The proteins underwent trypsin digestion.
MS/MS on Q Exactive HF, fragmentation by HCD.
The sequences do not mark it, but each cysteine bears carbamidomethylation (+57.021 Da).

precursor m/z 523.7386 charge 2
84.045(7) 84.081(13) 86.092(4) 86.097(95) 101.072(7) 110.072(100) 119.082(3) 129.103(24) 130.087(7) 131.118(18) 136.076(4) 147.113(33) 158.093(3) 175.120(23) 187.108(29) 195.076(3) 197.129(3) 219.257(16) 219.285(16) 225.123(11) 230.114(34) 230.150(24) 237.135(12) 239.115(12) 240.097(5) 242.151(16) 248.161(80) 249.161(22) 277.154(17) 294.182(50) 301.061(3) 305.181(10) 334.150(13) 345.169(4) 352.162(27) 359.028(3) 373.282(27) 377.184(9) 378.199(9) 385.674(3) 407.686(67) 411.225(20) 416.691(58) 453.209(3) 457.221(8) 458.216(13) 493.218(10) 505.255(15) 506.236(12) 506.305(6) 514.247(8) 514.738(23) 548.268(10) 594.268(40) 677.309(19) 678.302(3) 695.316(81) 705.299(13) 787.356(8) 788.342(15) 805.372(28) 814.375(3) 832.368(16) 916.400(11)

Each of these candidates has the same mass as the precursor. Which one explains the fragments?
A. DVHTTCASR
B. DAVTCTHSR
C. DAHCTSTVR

Choice A, DVHTTCASR. Matches among the b and y ions: 8 for A, 1 for B and 1 for C.

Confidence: confident
Peak assignments: y1 = 175.120, y4 = 493.218, y5 = 594.268, y6 = 695.316, y7 = 832.368, y7 2+ = 416.691, b3 = 352.162, b4 = 453.209, y1-NH3 = 158.093, y6-H2O = 677.309, y7-H2O 2+ = 407.686, y8-H2O 2+ = 457.221, b3-H2O = 334.150, a2 = 187.108, precursor-H2O 2+ = 514.738, int VH = 237.135, int HT = 239.115, Imm-H = 110.072